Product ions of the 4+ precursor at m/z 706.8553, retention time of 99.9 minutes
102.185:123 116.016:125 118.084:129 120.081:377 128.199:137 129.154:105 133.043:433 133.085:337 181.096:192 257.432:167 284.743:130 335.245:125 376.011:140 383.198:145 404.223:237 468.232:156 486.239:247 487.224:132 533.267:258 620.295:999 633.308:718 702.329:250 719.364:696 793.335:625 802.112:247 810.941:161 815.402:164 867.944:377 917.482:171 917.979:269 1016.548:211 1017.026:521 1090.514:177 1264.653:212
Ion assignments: y3 +QTR 404.22, y4 +E 533.27, y5 +S 620.30, y6 +V 719.36, y10 1264.65, y13^2 +LDK 810.94, y14^2 +N 867.94, y15^2 +V 917.48, y17^2 +PT 1016.55, b4 486.24, b5 +F 633.31, b6 +C[Carbamidomethyl] 793.34, b9 +PTV 1090.51, y6-17 702.33, b4-18 468.23, b8-18^2 487.22, immonium F 120.08, immonium C(cam) 133.04, y15^2 13C 917.98
Hits:
#1 RNQSFC[Carbamidomethyl]PTVNLDKLW[Dioxidation]TLVSEQTR (fairly confident, 85%)
Modifications: carbamidomethylation on C6 and dioxidation on W15; Formula: C121H194N36O40S; Precursor error: -1.9 ppm; Measured neutral mass: 2823.392 Da; Order not fixed by the main ion series: R1-S4, P7-T8, L11-K13, L14-L17, Q21-R23

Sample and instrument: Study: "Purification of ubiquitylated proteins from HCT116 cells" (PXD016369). Origin (species): Homo sapiens. Experimental condition: strain: HCT116; material: cells; health: colon carcinoma; treatment: untreated; dose: 0 M; time: 0 min; extract: di-Gly peptide enrichment of TUBE-captured ubiquitylated proteins. The proteins had been digested by trypsin. For these measurements the instrument was Q Exactive.